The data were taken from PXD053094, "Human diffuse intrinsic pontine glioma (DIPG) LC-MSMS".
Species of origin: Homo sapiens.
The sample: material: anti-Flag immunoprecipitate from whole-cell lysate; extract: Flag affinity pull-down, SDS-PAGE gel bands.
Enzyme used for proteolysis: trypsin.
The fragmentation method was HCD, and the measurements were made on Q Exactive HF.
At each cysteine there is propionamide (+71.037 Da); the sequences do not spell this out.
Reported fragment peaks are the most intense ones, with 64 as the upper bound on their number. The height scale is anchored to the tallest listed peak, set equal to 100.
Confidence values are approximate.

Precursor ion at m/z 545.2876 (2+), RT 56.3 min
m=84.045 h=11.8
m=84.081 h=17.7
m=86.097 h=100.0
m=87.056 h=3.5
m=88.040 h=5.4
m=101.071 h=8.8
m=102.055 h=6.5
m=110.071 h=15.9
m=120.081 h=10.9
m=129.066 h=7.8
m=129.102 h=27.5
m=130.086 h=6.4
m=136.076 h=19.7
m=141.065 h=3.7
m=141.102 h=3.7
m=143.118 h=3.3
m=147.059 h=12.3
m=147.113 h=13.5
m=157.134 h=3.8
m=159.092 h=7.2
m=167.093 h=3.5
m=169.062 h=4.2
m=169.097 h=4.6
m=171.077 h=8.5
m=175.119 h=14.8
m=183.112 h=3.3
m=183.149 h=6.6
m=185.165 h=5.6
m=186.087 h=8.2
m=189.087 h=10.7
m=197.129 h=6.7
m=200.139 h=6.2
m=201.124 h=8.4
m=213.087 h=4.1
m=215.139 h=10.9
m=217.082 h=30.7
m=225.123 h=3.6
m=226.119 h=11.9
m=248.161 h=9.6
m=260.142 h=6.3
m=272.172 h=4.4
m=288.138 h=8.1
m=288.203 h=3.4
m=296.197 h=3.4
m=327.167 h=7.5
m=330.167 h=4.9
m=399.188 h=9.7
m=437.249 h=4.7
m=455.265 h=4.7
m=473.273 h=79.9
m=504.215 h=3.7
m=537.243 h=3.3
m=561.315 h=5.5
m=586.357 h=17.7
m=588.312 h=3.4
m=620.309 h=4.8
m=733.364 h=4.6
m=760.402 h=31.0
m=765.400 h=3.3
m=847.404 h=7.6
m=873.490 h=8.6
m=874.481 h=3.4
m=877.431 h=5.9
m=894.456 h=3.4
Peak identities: 147.113 = y(1) +K | 248.161 = y(2) +T | 473.273 = y(4) +PQ | 586.357 = y(5) +I | 760.402 = y(6) +C | 873.490 = y(7) +I | 437.249 = y(7)^2 | 217.082 = b(2) +TD | 330.167 = b(3) +I | 504.215 = b(4) +C | 129.102 = y(1)-H2O | 130.086 = y(1)-NH3 | 455.265 = y(4)-H2O | 189.087 = a(2) | 226.119 = internal PQ | 260.142 = internal IC-CO | 288.138 = internal IC | 327.167 = internal PQT | 84.045 = Q-NH3 immonium | 84.081 = K-NH3 immonium | 86.097 = L/I immonium | 88.040 = D immonium | 101.071 = Q immonium
Potential peptides:
- TDICIPQTK: confident
Modifications: only the fixed ones
Chemical formula: C46H80N12O16S
Backbone bonds with an ion: 6 of 8
Precursor neutral mass: 1088.561 Da